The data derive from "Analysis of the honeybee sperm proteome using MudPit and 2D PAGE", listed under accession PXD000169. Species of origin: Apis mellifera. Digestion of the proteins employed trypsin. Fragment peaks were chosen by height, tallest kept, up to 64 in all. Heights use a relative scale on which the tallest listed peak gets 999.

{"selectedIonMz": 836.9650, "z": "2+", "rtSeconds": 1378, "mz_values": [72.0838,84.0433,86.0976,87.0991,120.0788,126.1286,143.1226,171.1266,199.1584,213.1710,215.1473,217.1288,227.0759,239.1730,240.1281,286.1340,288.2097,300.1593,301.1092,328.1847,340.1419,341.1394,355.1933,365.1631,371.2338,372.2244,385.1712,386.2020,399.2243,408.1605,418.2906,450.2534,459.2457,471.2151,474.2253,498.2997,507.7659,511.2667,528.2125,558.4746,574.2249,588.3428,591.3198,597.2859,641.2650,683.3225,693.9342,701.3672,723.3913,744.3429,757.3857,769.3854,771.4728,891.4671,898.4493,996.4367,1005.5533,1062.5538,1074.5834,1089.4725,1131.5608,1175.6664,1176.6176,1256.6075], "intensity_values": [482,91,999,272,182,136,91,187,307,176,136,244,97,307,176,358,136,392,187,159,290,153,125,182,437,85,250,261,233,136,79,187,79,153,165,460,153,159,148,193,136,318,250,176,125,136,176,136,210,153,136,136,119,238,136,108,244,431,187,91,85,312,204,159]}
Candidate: ADLVVIGGGPGGYVASIK
Confidence: 85%
Next best: none of these (confidence 15%)
Intensity explained: 34%
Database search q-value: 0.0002
Interpreted peaks:
y9: 891.4671
y11: 1005.5533
y12: 1062.5538
y13: 1175.6664
y13^2+: 588.3428
b3: 300.1593
b4: 399.2243
b5: 498.2997
a4: 371.2338
immonium V: 72.0838
immonium L/I: 86.0976